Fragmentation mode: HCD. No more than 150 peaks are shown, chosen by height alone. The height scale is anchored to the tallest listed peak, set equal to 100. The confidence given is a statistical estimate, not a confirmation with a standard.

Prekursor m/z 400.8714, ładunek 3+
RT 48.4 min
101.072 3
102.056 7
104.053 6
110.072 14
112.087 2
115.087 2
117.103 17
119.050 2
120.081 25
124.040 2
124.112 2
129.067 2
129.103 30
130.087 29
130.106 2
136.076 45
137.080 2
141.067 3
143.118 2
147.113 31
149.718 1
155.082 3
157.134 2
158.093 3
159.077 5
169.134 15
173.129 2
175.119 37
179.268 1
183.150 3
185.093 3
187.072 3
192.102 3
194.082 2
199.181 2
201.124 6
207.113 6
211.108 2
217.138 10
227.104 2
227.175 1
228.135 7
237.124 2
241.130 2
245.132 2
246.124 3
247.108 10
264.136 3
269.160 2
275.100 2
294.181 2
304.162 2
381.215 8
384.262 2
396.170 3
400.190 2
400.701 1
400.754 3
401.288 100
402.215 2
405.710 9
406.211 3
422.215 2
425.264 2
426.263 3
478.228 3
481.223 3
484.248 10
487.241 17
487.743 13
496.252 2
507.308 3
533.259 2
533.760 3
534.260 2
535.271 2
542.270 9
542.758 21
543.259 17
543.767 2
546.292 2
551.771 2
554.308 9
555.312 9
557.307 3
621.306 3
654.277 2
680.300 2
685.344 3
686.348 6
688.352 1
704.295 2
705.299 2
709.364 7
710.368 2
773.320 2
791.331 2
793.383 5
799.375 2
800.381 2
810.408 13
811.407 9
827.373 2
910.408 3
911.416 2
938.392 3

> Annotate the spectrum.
{"136.076": "Y immonium", "147.113": "y1", "129.103": "y1-H2O", "130.087": "y1-NH3", "120.081": "F immonium", "542.758": "y9-NH3++", "543.259": "y9-NH3++ isotope", "487.241": "y8++", "487.743": "y8++ isotope", "810.408": "y7", "405.710": "y7++", "811.407": "y7 isotope", "542.270": "y9-H2O++", "381.215": "y3", "228.135": "b2", "709.364": "y6", "159.077": "internal TG", "793.383": "y7-NH3", "101.072": "Q immonium", "141.067": "internal TG-H2O", "406.211": "y7++ isotope", "478.228": "y4-H2O", "211.108": "b2-NH3", "710.368": "y6 isotope", "112.087": "R-NH3 immonium", "294.181": "y2", "130.106": "y1-H2O isotope", "137.080": "Y immonium isotope"}

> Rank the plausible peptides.
VQYTGRDSFK (near certain, 99%)

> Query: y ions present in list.
y1, y2, y3, y6, y7 and y8.

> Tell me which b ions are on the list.
b2.

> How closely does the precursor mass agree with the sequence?
Computed m/z 400.8718, giving -0.9 ppm error.

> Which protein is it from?
Alpha-1,3-mannosyl-glycoprotein 2-beta-N-acetylglucosaminyltransferase (MGAT1, P26572), residues 386 to 395.